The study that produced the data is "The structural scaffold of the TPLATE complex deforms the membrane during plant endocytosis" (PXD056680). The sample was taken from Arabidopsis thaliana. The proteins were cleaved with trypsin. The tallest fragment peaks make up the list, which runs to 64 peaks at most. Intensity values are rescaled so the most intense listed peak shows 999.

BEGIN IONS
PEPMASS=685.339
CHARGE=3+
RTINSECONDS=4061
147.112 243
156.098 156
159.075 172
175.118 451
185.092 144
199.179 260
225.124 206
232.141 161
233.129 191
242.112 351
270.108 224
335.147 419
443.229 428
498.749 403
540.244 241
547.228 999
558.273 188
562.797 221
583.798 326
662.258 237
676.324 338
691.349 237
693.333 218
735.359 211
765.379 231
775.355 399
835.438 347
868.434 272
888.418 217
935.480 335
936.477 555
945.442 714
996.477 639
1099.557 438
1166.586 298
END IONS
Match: (cam)-IGRPTDNGQIGIIDPDC(cam)R
Match probability: 50%
Other candidates: IGRPTD(cam)NGQIGIIDPDC(cam)R (prob. 10%)
These differ only in where the modification sits.
Assigned peaks (first sequence): 175.118 (y1); 232.141 (b4-H2O^2); 335.147 (y2); 498.749 (b9^2); 547.228 (y4); 583.798 (b11^2); 662.258 (y5); 775.355 (y6); 868.434 (b8); 888.418 (y7); 945.442 (y8); 996.477 (b9); 1166.586 (b11)